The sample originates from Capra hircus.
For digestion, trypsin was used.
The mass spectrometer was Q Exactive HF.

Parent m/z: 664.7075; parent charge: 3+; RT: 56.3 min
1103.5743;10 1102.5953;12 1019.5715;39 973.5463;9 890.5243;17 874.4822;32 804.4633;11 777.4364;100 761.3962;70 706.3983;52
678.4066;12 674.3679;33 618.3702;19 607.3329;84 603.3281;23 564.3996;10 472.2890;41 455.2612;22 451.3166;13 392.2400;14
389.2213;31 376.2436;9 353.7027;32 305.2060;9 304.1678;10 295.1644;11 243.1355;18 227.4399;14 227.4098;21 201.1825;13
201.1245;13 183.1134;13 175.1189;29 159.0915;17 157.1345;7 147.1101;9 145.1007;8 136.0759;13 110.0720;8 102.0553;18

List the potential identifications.
(+304.21)-SSQVAIEVLSAMPTVR, 99%

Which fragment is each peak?
102.0553 -> imm. E | 175.1189 -> y1 | 183.1134 -> internal LS-H2O | 201.1245 -> internal LS | 243.1355 -> internal IE | 392.2400 -> b1 | 455.2612 -> y4-NH3 | 472.2890 -> y4 | 603.3281 -> y5 | 607.3329 -> b3 | 674.3679 -> y6 | 678.4066 -> a4 | 706.3983 -> b4 | 761.3962 -> y7 | 777.4364 -> b5 | 874.4822 -> y8 | 890.5243 -> b6 | 973.5463 -> y9 | 1019.5715 -> b7 | 1102.5953 -> y10

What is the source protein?
Antigen peptide transporter 1 (TAP1, A0A452FKY6), residues 363 to 378 (shared; other genes: 2).

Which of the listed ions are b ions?
b1, b3, b4, b5, b6 and b7.

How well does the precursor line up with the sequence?
Using the theoretical m/z of 664.7082, one obtains an error of -1.1 ppm.

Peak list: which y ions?
y1, y4, y5, y6, y7, y8, y9 and y10.